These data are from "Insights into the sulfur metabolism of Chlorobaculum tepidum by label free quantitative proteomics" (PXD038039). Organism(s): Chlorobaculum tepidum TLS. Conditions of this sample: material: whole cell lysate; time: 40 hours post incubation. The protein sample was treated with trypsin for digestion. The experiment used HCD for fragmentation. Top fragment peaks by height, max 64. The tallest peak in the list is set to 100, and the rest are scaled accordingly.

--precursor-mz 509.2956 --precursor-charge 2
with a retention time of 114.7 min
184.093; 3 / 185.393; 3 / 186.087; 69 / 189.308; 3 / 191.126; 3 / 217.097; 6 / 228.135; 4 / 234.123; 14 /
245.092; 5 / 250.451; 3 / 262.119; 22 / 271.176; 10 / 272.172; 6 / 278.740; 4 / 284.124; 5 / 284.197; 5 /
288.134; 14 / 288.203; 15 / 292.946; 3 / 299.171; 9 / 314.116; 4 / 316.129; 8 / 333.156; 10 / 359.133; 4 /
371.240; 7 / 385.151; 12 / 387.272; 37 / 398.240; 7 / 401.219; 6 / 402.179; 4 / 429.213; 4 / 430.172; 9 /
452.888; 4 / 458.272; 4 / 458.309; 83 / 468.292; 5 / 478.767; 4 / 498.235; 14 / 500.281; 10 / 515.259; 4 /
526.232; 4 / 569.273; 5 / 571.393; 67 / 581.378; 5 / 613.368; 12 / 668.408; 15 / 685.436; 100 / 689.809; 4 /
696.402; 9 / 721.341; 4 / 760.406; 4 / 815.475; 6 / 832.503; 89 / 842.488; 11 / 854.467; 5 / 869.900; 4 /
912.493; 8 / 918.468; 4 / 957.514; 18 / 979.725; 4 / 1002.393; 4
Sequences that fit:
1) ANFNLAVIR | 99%
Modified residues: none
Chemical formula: C46H76N14O12
Mass error: -0.1 ppm
Intensity explained: 70%
Cleavages seen: 6 of 8
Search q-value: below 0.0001
From protein: Diaminopimelate decarboxylase (lysA, Q8KCP2)
Location: 64-72
Species: Chlorobaculum tepidum
Peak annotations: [(186.087, "b(2)"), (228.135, "internal NL"), (234.123, "internal NF-CO"), (262.119, "internal NF"), (271.176, "y(2)-NH3"), (284.197, "internal LAV"), (288.203, "y(2)"), (299.171, "internal NLA"), (316.129, "b(3)-NH3"), (333.156, "b(3)"), (387.272, "y(3)"), (398.240, "internal NLAV"), (430.172, "b(4)-NH3"), (458.309, "y(4)"), (571.393, "y(5)"), (668.408, "y(6)-NH3"), (685.436, "y(6)"), (815.475, "y(7)-NH3"), (832.503, "y(7)")]